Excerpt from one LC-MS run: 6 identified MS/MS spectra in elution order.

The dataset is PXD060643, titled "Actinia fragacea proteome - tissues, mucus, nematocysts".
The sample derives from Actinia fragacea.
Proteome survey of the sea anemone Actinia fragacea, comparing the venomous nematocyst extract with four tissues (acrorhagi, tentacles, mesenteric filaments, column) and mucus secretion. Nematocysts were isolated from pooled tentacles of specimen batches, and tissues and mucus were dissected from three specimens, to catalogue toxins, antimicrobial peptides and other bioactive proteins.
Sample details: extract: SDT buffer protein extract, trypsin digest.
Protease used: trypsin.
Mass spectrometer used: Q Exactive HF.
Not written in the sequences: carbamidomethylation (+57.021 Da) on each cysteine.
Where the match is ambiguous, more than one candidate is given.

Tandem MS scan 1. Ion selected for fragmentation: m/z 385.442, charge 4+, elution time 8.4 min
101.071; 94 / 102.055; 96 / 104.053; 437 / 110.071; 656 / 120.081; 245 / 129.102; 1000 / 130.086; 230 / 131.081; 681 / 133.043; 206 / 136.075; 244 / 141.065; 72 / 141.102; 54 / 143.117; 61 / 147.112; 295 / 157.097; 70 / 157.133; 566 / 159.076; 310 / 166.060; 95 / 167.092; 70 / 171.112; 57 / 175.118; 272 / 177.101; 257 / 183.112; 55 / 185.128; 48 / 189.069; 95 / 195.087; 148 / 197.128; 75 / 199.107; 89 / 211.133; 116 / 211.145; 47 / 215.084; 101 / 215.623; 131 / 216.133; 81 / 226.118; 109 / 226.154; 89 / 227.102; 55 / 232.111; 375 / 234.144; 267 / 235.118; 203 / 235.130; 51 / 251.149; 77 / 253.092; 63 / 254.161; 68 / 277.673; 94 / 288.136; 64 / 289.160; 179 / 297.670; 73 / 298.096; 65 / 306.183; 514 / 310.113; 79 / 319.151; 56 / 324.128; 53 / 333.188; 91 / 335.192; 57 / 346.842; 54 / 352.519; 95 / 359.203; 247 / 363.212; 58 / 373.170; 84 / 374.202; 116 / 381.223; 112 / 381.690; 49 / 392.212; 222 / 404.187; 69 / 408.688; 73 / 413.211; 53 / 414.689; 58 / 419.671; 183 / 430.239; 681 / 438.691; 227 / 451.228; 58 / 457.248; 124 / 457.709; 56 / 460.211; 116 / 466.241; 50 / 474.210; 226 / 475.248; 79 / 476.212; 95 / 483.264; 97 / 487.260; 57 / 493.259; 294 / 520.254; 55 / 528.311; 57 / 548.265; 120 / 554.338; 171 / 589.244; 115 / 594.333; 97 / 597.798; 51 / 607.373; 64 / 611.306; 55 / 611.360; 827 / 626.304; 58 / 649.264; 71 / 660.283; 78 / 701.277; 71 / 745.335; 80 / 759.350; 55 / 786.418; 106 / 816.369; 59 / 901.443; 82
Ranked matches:
* AICVGHDGGNKPGTR (98%)
Fragment annotation:
430.239,y4
110.071,H immonium
157.133,a2
175.118,y1
133.043,C(cam) immonium
215.623,y4^2
548.265,y11^2
786.418,y8
333.188,y3
901.443,y9
451.228,y9^2
346.842,y10^3
413.211,y4-17
597.798,y12^2
185.128,b2

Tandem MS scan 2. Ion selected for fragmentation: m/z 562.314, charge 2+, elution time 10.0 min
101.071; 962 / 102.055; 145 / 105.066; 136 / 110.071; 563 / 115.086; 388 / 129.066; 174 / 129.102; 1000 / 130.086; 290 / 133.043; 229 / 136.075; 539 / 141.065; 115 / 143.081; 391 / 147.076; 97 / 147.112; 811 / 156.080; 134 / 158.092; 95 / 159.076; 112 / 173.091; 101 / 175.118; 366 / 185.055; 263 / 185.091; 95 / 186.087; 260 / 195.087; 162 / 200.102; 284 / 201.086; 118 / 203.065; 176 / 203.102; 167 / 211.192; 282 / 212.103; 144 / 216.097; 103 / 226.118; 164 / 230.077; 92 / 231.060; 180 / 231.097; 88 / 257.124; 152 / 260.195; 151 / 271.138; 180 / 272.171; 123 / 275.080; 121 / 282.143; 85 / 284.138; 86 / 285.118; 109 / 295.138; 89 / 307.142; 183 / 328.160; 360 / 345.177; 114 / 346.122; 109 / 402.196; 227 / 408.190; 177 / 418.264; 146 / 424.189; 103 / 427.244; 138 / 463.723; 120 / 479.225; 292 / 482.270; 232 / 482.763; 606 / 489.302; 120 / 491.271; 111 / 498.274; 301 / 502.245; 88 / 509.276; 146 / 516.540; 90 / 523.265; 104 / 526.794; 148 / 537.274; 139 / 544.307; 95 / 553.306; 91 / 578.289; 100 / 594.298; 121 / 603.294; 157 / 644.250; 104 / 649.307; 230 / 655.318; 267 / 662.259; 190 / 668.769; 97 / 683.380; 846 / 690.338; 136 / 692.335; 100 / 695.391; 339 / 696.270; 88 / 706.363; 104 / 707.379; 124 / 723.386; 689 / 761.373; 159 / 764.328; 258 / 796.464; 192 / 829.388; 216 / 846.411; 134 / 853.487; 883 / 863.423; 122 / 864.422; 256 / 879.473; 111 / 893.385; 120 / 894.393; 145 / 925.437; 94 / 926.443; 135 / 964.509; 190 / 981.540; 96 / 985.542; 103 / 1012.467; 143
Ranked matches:
* AAQGIGHASAIK (99%)
Fragment annotation:
129.102,y1-18
101.071,Q immonium
853.487,y9
683.380,y7
147.112,y1
482.763,y10-17^2
110.071,H immonium
143.081,b2
115.086,a2
328.160,b4
130.086,y1-17
864.422,b10
482.270,y10-18^2
796.464,y8
964.509,y10-17
271.138,b3
257.124,internal-AQG
260.195,y2
526.794,y11^2
418.264,y4
427.244,y9^2
846.411,b10-18
489.302,y5
491.271,y10^2
706.363,b8
981.540,y10
553.306,p-18^2

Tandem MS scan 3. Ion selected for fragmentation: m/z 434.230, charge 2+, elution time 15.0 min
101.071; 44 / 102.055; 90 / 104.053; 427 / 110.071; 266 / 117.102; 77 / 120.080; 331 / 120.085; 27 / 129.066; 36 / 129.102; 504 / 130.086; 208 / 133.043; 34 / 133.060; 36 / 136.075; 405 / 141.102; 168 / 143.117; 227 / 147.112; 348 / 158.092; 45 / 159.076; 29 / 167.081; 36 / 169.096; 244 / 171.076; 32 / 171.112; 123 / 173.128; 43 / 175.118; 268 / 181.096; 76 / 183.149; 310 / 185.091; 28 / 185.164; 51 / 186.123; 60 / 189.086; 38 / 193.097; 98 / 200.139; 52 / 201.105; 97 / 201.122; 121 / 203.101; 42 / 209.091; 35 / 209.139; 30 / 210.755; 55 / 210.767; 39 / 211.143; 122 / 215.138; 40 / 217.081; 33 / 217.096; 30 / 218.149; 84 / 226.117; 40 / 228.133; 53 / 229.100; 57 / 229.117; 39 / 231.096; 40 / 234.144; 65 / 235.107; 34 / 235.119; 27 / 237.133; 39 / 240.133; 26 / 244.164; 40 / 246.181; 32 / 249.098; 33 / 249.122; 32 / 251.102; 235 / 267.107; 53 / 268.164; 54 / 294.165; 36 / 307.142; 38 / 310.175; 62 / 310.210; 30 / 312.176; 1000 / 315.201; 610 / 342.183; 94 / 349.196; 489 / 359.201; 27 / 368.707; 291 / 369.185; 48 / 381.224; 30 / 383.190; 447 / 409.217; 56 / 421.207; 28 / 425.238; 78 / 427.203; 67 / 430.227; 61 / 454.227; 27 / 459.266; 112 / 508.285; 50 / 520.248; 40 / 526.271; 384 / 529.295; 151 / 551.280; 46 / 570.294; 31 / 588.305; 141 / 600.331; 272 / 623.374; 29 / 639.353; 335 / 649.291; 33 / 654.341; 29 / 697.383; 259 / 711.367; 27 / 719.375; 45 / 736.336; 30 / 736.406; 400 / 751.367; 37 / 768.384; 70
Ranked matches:
* MPIVDHR (99%)
Fragment annotation:
312.176,y2
104.053,M immonium
736.406,y6
526.271,y4
639.353,y5
368.707,y6^2
175.118,y1
110.071,H immonium
201.105,a2
342.183,b3
425.238,internal-PIVD
427.203,y3
229.100,b2
158.092,y1-17
719.375,y6-17
294.165,y2-18
310.210,internal-PIV

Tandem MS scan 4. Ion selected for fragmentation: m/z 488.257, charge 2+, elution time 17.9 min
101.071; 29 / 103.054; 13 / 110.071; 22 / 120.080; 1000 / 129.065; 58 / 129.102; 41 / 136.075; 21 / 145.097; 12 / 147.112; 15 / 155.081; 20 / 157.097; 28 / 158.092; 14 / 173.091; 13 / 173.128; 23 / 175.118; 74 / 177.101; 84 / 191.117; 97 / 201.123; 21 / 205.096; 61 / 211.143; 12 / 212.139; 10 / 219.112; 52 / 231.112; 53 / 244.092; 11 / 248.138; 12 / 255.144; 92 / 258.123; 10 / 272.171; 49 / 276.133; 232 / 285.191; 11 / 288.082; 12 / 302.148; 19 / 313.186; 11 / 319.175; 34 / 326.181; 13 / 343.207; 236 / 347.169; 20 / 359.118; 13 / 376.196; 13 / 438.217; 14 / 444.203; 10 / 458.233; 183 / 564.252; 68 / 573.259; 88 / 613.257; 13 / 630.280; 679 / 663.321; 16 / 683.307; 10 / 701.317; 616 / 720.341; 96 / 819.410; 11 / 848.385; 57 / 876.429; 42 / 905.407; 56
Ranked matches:
* VGVGVGCATR (90%)
Fragment annotation:
720.341,y7
175.118,y1
564.252,y5
876.429,y9
129.102,a2
157.097,b2
663.321,y6
158.092,y1-17
313.186,b4
285.191,a4
819.410,y8

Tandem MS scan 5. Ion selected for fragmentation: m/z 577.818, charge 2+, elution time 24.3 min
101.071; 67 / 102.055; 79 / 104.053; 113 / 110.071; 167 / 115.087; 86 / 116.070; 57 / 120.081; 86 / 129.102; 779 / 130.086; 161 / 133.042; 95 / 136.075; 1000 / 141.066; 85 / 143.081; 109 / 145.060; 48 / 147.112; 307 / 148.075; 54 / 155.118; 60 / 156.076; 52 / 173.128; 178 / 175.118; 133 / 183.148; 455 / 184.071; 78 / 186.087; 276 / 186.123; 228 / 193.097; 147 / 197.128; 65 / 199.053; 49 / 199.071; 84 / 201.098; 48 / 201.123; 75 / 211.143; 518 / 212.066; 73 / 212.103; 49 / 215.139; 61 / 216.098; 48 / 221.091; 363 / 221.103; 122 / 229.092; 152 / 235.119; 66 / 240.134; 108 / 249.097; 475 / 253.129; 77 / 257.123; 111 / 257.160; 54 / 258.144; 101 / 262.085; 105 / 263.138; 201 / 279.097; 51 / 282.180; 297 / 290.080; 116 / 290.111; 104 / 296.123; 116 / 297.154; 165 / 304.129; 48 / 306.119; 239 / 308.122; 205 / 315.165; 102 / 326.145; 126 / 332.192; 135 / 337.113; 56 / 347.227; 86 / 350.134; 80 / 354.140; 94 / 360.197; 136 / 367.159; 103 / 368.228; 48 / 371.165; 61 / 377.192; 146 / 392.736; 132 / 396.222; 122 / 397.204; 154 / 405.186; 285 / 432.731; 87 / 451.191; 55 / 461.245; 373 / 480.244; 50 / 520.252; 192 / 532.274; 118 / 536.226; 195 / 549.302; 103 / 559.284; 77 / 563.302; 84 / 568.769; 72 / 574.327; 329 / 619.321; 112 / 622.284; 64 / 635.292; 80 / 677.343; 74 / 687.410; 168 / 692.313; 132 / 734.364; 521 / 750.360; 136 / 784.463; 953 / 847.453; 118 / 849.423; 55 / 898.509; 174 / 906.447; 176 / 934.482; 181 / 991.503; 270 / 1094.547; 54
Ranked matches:
* AANNPLLTGQR (99%)
Fragment annotation:
784.463,y7
461.245,y4
574.327,y5
898.509,y8
687.410,y6
360.197,y3
175.118,y1
392.736,y7^2
257.123,b3
143.081,b2
354.140,b4-17
115.087,a2
101.071,Q immonium
371.165,b4
451.191,b5-17

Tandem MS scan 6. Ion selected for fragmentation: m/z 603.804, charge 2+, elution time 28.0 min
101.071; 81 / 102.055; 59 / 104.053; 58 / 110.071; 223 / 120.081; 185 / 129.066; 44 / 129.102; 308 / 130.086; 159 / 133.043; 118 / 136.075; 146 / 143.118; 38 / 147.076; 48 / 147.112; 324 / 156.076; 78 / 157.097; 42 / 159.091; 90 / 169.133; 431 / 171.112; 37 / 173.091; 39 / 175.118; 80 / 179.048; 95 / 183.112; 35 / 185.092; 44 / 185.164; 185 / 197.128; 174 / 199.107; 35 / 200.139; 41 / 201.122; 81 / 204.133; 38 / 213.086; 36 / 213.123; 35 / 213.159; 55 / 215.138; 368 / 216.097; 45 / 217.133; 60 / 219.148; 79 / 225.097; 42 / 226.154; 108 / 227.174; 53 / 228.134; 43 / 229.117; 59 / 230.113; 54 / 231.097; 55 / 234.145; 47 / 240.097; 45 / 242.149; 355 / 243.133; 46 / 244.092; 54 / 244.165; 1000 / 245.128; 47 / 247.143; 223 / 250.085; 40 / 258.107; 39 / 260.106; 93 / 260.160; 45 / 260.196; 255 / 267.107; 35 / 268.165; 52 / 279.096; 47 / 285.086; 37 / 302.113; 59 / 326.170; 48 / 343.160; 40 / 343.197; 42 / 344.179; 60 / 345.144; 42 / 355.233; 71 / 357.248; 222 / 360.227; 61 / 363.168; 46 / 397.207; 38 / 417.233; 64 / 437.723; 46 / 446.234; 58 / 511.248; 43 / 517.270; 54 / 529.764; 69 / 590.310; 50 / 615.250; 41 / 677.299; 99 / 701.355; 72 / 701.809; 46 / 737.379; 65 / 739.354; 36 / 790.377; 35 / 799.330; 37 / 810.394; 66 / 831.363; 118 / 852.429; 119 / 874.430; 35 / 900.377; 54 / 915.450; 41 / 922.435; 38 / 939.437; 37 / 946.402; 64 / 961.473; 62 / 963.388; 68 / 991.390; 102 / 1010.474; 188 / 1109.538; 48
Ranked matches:
* PVAEALDNYSK (99%)
Fragment annotation:
169.133,a2
147.112,y1
129.102,y1-18
1010.474,y9
197.128,b2
130.086,y1-17
136.075,Y immonium
810.394,b8
102.055,E immonium
268.165,b3
1109.538,y10
234.145,y2
511.248,y4
397.207,b4
939.437,y8
739.354,y6